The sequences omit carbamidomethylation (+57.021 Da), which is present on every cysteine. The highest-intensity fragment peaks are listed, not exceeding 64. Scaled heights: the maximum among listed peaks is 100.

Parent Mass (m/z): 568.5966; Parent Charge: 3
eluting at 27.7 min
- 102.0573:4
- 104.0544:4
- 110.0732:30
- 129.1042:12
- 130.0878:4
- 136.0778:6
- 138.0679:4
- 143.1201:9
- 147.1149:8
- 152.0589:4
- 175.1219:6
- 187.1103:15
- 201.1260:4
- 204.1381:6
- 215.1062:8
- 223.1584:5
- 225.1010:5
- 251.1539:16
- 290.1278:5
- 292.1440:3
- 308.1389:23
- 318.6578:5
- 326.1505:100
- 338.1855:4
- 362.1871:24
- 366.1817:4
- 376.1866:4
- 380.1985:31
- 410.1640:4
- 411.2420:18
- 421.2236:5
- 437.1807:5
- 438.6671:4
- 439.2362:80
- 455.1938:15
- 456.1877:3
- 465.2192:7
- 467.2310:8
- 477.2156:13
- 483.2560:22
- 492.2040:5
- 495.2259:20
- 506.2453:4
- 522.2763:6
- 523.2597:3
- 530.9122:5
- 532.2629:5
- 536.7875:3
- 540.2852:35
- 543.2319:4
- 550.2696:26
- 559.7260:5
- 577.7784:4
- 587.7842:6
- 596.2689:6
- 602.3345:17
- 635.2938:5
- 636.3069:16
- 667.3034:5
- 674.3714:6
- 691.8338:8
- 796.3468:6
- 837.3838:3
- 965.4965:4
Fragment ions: 147.1149 (y1 +K), 204.1381 (y2 +G), 376.1866 (y4 +GD), 636.3069 (y6 +PY), 318.6578 (y6++), 837.3838 (y8 +SN), 465.2192 (b4), 596.2689 (b5 +M), 667.3034 (b6 +A), 796.3468 (b7 +E), 129.1042 (y1-H2O), 130.0878 (y1-NH3), 187.1103 (y2-NH3), 290.1278 (b5-NH3++), 102.0573 (imm(E)), 104.0544 (imm(M)), 110.0732 (imm(H)), 136.0778 (imm(Y))
ID: AHQQMAEASNPYGDGK
Confidence: almost certain
Elemental formula: C70H106N22O26S | Precursor mass error: +18.2 ppm | Intensity explained: 20% | Backbone bonds with an ion: 9 of 15 | Measured neutral mass: 1702.768 Da | Order not shown by the fragments: A1-Q4, S9-N10, P11-Y12, G13-D14

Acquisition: The sample: material: bacterial cells; medium: meat simulation medium; time: exponential growth phase. The peptides come from proteins digested with trypsin. The peptide ions were fragmented by HCD; the mass spectrometer was Q Exactive HF-X.